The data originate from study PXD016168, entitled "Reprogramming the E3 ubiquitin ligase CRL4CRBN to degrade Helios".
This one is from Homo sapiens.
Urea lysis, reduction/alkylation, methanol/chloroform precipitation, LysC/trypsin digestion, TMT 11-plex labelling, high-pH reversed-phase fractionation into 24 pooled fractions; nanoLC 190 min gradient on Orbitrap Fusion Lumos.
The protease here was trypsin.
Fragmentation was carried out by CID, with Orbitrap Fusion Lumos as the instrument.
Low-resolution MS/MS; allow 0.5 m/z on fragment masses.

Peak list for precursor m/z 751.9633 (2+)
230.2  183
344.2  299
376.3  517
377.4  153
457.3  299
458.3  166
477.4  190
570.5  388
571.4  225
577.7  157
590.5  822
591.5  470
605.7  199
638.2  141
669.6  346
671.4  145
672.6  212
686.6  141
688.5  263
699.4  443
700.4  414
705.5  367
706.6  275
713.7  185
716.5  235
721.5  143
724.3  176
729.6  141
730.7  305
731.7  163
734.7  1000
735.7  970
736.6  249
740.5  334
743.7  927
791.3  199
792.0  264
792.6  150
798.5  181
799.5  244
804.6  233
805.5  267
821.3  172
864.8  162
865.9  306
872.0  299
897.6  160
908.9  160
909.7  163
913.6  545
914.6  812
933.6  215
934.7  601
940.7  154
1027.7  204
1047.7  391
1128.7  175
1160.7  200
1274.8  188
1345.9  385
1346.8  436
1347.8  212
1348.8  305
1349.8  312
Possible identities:
* (tmt)-NLLQ(deam)VDLTK(tmt) | 90%
* (tmt)-N(deam)LLQVDLTK(tmt) | 10%
The doubt is over which residue is modified.
Elemental formula: C62[13C]8H121N13[15N]2O20
Bonds covered: 8 of 8
What each peak is, assuming the first: 344.2 is b1, 376.3 is y1, 377.4 is y1 13C, 457.3 is b2, 477.4 is y2, 570.5 is b3, 590.5 is y3, 671.4 is a4, 699.4 is b4, 705.5 is y4, 798.5 is b5, 804.6 is y5, 913.6 is b6, 933.6 is y6